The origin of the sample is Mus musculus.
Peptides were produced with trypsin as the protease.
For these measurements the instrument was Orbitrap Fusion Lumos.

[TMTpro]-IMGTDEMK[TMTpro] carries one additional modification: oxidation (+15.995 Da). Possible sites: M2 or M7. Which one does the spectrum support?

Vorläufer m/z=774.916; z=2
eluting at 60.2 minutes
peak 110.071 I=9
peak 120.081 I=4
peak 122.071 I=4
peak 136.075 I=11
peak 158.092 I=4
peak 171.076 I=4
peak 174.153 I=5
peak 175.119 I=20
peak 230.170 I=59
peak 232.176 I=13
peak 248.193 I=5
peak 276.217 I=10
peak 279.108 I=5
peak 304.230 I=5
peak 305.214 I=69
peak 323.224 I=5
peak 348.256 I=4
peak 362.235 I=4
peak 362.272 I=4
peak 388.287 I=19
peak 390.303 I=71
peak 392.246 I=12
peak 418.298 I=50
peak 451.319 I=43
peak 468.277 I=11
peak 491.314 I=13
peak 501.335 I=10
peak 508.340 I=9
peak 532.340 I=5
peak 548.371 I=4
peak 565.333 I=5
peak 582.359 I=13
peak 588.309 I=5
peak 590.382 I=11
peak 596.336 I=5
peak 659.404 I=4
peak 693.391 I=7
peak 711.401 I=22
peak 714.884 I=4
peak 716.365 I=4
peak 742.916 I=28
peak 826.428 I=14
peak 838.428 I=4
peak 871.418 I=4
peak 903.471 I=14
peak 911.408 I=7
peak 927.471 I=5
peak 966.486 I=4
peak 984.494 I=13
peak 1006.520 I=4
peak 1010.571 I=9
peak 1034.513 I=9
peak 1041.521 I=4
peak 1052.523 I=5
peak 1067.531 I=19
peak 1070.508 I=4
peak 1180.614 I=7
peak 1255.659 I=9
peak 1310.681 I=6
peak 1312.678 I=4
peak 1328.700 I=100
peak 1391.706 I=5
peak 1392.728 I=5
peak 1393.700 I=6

The fragment evidence, y3+ at 711.401, y4+ at 826.428 and y6+ at 984.494, agrees with M2 but not with M7. Modification site M2, peptide [TMTpro]-IM[Oxidation]GTDEMK[TMTpro].

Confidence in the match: firm
Assigned peaks: whole tag = 305.214, a1+ = 390.303, b1+ = 418.298, y1+ = 451.319, b2-CH4SO+ = 501.335, b2+ = 565.333, y2+ = 582.359, b4-CH4SO+ = 659.404, y3-H2O+ = 693.391, y3+ = 711.401, precursor-CH4SO++ = 742.916, y4+ = 826.428, b5+ = 838.428, b6-CH4SO+ = 903.471, y5+ = 927.471, y6-H2O+ = 966.486, y6+ = 984.494, b7-CH4SO+ = 1034.513, y7-CH4SO+ = 1067.531